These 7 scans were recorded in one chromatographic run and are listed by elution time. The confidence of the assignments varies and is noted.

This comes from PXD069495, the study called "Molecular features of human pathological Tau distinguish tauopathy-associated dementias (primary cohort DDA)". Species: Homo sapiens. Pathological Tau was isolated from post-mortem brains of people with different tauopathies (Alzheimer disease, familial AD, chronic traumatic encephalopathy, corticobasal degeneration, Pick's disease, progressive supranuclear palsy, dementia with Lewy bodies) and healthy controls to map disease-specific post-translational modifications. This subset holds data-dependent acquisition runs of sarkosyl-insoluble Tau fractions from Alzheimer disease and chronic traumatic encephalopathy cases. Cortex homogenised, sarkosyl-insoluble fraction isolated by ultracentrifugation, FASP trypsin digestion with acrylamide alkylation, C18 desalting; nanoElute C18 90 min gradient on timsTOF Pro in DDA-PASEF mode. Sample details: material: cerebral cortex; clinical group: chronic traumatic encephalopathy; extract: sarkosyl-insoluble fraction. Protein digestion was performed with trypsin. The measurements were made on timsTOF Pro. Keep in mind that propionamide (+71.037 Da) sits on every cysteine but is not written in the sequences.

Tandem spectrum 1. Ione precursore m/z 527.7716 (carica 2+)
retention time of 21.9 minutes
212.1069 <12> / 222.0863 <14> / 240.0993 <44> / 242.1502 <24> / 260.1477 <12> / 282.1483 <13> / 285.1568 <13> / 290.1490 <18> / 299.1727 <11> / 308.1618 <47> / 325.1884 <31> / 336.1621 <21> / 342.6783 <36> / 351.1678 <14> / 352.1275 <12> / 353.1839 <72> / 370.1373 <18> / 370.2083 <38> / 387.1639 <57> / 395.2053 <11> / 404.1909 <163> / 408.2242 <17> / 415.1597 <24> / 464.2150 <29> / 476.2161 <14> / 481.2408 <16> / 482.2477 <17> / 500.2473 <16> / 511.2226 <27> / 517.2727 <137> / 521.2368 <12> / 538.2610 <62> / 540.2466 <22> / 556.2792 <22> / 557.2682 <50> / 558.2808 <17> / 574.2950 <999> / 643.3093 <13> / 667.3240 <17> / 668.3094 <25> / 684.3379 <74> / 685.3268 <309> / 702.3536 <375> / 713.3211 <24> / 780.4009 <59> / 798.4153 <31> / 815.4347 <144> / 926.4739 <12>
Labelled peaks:
m/z 290.1490: y2
m/z 404.1909: y3
m/z 517.2727: y4
m/z 574.2950: y5
m/z 702.3536: y6
m/z 815.4347: y7
m/z 408.2242: y7++
m/z 240.0993: b2
m/z 353.1839: b3
m/z 481.2408: b4
m/z 538.2610: b5
m/z 387.1639: y3-NH3
m/z 500.2473: y4-NH3
m/z 556.2792: y5-H2O
m/z 557.2682: y5-NH3
m/z 684.3379: y6-H2O
m/z 685.3268: y6-NH3
m/z 342.6783: y6-H2O++
m/z 798.4153: y7-NH3
m/z 926.4739: y8-NH3
m/z 222.0863: b2-H2O
m/z 336.1621: b3-NH3
m/z 464.2150: b4-NH3
m/z 521.2368: b5-NH3
m/z 212.1069: a2
m/z 325.1884: a3
m/z 242.1502: int(QL)
m/z 285.1568: int(GLN)
m/z 299.1727: int(LQG)
m/z 370.2083: int(QLQ)
Candidates, best first:
  [-18.0106]-EQLQGLNDR, probability 75%

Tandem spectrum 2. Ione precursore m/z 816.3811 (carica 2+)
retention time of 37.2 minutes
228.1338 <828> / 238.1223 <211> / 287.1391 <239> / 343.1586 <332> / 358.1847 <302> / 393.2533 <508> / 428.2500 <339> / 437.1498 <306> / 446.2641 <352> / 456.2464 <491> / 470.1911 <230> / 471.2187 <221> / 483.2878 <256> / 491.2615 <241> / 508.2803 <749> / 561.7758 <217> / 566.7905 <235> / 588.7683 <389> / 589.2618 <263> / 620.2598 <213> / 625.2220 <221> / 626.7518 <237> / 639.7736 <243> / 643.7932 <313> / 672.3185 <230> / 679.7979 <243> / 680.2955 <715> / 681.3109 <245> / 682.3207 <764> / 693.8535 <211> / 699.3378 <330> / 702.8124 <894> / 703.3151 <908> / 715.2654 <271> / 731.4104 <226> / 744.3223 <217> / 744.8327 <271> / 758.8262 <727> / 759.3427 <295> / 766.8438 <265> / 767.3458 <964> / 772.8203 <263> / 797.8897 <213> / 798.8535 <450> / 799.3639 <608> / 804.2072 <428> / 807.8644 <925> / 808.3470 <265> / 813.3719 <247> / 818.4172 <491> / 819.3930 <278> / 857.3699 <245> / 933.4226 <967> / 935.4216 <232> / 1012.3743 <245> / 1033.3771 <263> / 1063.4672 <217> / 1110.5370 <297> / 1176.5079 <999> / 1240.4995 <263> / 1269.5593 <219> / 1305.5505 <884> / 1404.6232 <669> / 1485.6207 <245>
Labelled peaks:
m/z 393.2533: y3
m/z 508.2803: y4
m/z 682.3207: y5
m/z 819.3930: y6
m/z 933.4226: y7
m/z 1176.5079: y9
m/z 588.7683: y9++
m/z 1305.5505: y10
m/z 1404.6232: y11
m/z 702.8124: y11++
m/z 766.8438: y12++
m/z 228.1338: b2
m/z 456.2464: b4
m/z 699.3378: b6
m/z 813.3719: b7
m/z 620.2598: b10++
m/z 1485.6207: b12
m/z 681.3109: b6-H2O
m/z 428.2500: a4
m/z 807.8644: precursor-NH3++
m/z 343.1586: int(VEN)
m/z 437.1498: int(CDF)
m/z 471.2187: int(QVEN)
m/z 703.3151: y11++ M+1
Candidates, best first:
  VQVENENHCDFVK, probability 99%
Formula: C69H106N20O24S; Precursor error: +4.1 ppm; Bonds covered: 10 of 12

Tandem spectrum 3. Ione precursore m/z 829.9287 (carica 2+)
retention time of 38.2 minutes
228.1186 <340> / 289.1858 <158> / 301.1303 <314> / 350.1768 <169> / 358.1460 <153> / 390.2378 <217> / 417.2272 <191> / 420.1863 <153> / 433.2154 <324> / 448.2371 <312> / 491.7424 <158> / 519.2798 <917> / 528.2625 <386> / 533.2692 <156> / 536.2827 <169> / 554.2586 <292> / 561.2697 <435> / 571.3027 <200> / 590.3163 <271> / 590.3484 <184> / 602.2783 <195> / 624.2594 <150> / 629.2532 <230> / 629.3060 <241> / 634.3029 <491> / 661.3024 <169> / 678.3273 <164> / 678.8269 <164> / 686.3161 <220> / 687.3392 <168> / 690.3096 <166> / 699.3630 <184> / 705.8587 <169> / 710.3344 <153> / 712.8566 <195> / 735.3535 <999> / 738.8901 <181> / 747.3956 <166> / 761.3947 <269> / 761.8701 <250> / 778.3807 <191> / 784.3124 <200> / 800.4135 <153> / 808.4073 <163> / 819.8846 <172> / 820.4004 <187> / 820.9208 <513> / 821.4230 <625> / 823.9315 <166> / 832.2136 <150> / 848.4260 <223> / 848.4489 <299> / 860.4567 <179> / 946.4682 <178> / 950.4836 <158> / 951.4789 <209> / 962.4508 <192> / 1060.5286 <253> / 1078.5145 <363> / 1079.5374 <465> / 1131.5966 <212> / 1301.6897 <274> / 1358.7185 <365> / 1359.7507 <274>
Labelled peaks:
m/z 289.1858: y3
m/z 390.2378: y4
m/z 519.2798: y5
m/z 590.3163: y6
m/z 860.4567: y8
m/z 1131.5966: y11
m/z 1301.6897: y13
m/z 1358.7185: y14
m/z 761.3947: y15++
m/z 301.1303: b2
m/z 358.1460: b3
m/z 528.2625: b5
m/z 629.3060: b6
m/z 686.3161: b7
m/z 712.8566: b14-NH3++
m/z 820.9208: precursor-H2O++
m/z 821.4230: precursor-NH3++
Candidates, best first:
  HYGGLTGLNK[+27.9949]AETAAK, probability 90%
Formula: C72H115N21O24; Precursor error: +0.3 ppm; Bonds covered: 11 of 15

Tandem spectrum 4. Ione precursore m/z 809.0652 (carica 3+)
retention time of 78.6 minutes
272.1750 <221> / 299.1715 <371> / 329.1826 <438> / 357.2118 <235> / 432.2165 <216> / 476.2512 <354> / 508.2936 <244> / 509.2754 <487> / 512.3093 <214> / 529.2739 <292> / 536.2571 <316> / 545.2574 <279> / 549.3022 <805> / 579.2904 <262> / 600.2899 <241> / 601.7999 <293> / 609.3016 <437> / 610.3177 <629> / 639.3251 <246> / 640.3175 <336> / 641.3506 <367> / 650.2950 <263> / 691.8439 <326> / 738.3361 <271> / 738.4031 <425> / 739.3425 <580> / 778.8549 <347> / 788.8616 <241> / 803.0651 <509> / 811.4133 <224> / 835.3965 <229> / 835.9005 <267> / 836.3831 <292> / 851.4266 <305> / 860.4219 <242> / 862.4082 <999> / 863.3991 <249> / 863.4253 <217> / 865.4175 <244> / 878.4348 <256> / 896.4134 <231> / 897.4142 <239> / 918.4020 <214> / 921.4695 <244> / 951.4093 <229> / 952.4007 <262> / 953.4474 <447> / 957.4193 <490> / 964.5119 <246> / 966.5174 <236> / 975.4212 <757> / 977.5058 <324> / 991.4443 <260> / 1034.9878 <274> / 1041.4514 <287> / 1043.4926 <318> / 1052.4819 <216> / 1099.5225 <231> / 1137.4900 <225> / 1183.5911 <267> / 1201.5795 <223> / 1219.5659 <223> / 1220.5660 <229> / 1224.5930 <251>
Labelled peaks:
m/z 272.1750: y2
m/z 609.3016: y5
m/z 957.4193: y9
m/z 1183.5911: y11
m/z 778.8549: y14++
m/z 835.3965: y15++
m/z 508.2936: b5-H2O
m/z 509.2754: b5-NH3
m/z 639.3251: b6-H2O
m/z 640.3175: b6-NH3
m/z 738.4031: b7-H2O
m/z 966.5174: b9-H2O
m/z 1224.5930: b11-H2O
m/z 803.0651: precursor-H2O+++
m/z 299.1715: int(LGQ)
m/z 835.9005: y15++ M+1
Candidates, best first:
  QVLGQMVIDEELLGD[-18.0106]GHSYSPR, probability 10%
  QVLGQMVID[-18.0106]EELLGDGHSYSPR, probability 10%
  QVLGQMVIDE[-18.0106]ELLGDGHSYSPR, probability 10%
  QVLGQMVIDEE[-18.0106]LLGDGHSYSPR, probability 10%

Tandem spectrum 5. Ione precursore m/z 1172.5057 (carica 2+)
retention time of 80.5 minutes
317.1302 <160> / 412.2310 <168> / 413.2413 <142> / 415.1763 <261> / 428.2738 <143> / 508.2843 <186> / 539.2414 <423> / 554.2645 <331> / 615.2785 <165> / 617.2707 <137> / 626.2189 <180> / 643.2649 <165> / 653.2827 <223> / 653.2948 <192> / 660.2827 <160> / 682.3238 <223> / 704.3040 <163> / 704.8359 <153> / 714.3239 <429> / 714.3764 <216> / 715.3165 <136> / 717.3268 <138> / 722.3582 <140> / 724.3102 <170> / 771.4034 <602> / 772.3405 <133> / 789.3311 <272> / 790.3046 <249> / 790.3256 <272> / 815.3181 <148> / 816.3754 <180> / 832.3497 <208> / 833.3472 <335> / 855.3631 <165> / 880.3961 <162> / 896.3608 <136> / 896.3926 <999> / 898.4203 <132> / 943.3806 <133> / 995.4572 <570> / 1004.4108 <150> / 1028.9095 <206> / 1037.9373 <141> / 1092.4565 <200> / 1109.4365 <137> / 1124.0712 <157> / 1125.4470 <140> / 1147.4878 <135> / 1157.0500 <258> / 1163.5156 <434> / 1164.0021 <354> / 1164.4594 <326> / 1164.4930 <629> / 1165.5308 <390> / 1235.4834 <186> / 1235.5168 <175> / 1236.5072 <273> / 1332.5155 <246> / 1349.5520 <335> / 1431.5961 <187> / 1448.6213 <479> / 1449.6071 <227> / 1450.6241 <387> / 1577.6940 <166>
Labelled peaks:
m/z 539.2414: y5
m/z 653.2948: y6
m/z 896.3926: y8
m/z 995.4572: y9
m/z 554.2645: b4
m/z 717.3268: b5
m/z 832.3497: b6
m/z 1164.4594: b9
m/z 1235.5168: b10
m/z 1349.5520: b11
m/z 1448.6213: b12
m/z 1092.4565: y10-NH3
m/z 815.3181: b6-NH3
m/z 1332.5155: b11-NH3
m/z 1431.5961: b12-NH3
m/z 1163.5156: precursor-H2O++
m/z 1164.0021: precursor-NH3++
m/z 415.1763: int(WNN)
Candidates, best first:
  YINYYDM[+15.9949]NAANVGWNNSTFA, probability 90%
Formula: C105H142N26O34S; Precursor error: +2.8 ppm; Bonds covered: 9 of 19

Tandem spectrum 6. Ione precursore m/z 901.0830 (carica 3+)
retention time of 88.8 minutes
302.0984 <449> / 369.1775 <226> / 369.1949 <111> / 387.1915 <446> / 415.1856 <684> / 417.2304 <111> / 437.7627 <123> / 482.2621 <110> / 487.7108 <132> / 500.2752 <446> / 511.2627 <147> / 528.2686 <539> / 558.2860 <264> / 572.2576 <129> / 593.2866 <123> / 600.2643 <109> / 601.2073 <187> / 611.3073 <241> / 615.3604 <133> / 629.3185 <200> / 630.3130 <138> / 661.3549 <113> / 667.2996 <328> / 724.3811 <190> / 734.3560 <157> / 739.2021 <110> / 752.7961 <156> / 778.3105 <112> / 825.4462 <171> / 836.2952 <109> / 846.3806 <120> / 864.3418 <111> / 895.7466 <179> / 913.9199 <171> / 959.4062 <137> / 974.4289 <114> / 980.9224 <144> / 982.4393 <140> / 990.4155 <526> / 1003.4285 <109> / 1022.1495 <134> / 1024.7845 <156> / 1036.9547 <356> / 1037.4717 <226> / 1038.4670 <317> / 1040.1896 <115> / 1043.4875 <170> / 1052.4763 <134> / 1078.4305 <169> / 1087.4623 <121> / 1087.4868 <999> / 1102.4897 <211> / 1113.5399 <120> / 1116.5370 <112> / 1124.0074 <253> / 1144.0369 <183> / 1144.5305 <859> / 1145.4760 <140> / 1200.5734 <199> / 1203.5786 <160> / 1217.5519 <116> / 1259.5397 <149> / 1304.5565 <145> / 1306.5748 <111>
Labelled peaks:
m/z 667.2996: y6
m/z 959.4062: y8
m/z 1145.4760: y9
m/z 1259.5397: y10
m/z 1036.9547: y17++
m/z 1087.4868: y18++
m/z 1144.0369: y19++
m/z 1200.5734: y20++
m/z 302.0984: b3
m/z 415.1856: b4
m/z 528.2686: b5
m/z 629.3185: b6
m/z 611.3073: b6-H2O
m/z 724.3811: b7-H2O
m/z 825.4462: b8-H2O
m/z 387.1915: a4
m/z 500.2752: a5
Candidates, best first:
  EGDIITLTNQIDENWYEGM[+15.9949]LHGH, probability 85%
Formula: C117H173N31O41S; Precursor error: +5.4 ppm; Bonds covered: 8 of 22

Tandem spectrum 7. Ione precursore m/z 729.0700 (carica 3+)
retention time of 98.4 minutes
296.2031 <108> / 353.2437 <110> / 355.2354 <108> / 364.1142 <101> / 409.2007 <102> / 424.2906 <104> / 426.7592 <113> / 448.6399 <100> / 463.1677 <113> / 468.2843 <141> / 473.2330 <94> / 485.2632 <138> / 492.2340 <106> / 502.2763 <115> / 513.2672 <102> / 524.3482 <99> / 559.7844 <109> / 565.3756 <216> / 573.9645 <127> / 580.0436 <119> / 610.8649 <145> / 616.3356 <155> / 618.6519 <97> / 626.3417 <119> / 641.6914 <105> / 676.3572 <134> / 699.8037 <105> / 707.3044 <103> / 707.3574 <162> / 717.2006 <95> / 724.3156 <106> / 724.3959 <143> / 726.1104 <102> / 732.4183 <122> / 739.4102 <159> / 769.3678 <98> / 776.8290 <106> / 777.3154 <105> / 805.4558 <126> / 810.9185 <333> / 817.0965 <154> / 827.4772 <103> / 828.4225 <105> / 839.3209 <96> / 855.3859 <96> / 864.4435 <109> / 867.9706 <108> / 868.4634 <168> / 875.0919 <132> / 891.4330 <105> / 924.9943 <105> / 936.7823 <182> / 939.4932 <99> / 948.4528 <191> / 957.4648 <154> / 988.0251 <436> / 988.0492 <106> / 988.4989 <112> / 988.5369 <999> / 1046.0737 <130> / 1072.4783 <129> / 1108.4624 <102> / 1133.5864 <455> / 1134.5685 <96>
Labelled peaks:
m/z 948.4528: y8
m/z 1133.5864: y10
m/z 810.9185: y14++
m/z 988.0251: y18++
m/z 565.3756: b6
m/z 739.4102: b7
m/z 732.4183: b14++
m/z 610.8649: b12-NH3++
m/z 355.2354: int(IGAI)
Candidates, best first:
  PIGAIICITVGKPEDIEAFK, probability 70%